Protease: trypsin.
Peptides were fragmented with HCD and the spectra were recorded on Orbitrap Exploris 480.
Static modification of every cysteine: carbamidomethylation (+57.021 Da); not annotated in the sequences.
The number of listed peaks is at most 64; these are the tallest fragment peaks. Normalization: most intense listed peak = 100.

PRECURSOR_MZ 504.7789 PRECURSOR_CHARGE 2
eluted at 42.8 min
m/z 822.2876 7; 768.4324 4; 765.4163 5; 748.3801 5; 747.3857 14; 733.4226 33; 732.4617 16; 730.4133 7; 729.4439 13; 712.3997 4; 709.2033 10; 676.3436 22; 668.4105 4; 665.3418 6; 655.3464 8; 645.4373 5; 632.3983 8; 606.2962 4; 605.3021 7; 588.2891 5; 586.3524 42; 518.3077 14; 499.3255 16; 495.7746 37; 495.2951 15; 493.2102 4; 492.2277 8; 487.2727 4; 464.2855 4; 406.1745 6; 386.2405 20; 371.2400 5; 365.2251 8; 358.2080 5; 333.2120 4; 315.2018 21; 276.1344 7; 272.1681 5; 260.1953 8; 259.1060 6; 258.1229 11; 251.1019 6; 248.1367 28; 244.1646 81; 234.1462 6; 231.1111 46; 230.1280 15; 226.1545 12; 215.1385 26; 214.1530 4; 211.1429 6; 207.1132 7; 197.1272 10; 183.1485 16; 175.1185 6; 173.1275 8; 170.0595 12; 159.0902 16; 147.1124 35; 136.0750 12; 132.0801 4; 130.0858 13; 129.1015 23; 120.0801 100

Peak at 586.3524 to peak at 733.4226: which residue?
Difference 147.0702, in line with phenylalanine (F) (residue mass 147.0684).

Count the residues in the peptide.
Its length is 9 residues.

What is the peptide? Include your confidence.
QFFSLAAPK
Est. probability: 0.99

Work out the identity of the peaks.
imm. F at 120.0801 | y1-H2O at 129.1015 | y1-NH3 at 130.0858 | y1 at 147.1124 | y2-H2O at 226.1545 | y2 at 244.1646 | a2 at 248.1367 | b2-H2O at 258.1229 | b2-NH3 at 259.1060 | b2 at 276.1344 | y3 at 315.2018 | y7-H2O++ at 358.2080 | y4 at 386.2405 | b3-NH3 at 406.1745 | b4-H2O at 492.2277 | b4-NH3 at 493.2102 | p-H2O++ at 495.7746 | y5 at 499.3255 | y6 at 586.3524 | b5-H2O at 605.3021 | b5-NH3 at 606.2962 | b6-H2O at 676.3436 | y7 at 733.4226 | b7-H2O at 747.3857